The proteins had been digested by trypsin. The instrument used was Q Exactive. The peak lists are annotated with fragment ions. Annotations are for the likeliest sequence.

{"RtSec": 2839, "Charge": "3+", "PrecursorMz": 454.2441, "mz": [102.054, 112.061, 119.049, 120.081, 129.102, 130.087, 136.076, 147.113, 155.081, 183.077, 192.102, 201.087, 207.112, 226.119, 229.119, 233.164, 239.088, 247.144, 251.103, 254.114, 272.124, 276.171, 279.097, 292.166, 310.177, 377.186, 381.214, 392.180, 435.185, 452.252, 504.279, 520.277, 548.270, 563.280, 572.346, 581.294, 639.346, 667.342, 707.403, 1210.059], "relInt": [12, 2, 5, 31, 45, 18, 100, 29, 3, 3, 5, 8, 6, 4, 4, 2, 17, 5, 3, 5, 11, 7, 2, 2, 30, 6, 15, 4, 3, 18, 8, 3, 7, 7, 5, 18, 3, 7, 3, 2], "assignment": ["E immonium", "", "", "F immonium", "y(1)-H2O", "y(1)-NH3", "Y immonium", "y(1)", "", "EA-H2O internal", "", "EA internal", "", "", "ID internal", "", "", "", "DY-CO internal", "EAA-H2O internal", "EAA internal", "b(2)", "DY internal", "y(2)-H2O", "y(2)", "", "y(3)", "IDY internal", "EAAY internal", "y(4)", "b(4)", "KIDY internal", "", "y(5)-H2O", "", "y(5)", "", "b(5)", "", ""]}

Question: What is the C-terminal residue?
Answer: That is lysine (K).

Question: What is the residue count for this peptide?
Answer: Length: 11 residues.

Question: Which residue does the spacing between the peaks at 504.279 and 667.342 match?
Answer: A gap of 163.063 fits tyrosine (Y), residue mass 163.063.

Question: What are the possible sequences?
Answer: FKIDYLEAAYK (0.99)

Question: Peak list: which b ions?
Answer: b2, b4 and b5.

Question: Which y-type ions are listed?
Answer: y1, y2, y3, y4 and y5.

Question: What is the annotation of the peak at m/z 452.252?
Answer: The peak at m/z 452.252 is the ion y(4), which here means the last 4 residues (AAYK), charge 1+.